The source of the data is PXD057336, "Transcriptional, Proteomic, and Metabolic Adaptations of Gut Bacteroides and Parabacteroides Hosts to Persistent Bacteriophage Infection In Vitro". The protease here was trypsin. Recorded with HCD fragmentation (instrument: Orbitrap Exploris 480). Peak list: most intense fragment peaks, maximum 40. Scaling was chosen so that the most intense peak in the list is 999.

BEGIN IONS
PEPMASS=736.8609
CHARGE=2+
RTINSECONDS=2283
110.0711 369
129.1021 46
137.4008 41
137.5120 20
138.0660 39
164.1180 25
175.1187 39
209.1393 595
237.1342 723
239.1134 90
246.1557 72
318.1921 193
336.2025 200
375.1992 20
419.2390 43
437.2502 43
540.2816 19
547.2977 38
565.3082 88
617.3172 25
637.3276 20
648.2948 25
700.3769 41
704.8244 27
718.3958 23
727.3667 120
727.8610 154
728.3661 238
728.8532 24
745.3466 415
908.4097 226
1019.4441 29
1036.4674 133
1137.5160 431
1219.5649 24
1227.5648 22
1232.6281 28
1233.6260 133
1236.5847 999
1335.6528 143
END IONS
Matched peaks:
- 1236.5847: y11
- 237.1342: b2
- 209.1393: a2
- 1137.5160: y10
- 745.3466: y7
- 110.0711: imm(H)
- 728.3661: b6
- 908.4097: y8
- 336.2025: b3
- 318.1921: b3-H2O
- 727.8610: p-H2O++
- 1335.6528: y12
- 1036.4674: y9
- 565.3082: b5
- 246.1557: y2
- 419.2390: b4-H2O
- 437.2502: b4
- 700.3769: a6
- 175.1187: y1
- 547.2977: b5-H2O
- 1019.4441: y9-NH3
- 648.2948: y6
- 1219.5649: y11-NH3
- 1227.5648: b11
- 375.1992: y3
Putative peptide: HVVTQYPGSEEAR, 0.99
Modified residues: none | Formula: C63H97N19O22 | Bonds covered: 10 of 12 | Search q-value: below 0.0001 | Measured neutral mass: 1471.707 Da | Order not fixed by the main ion series: G8-E10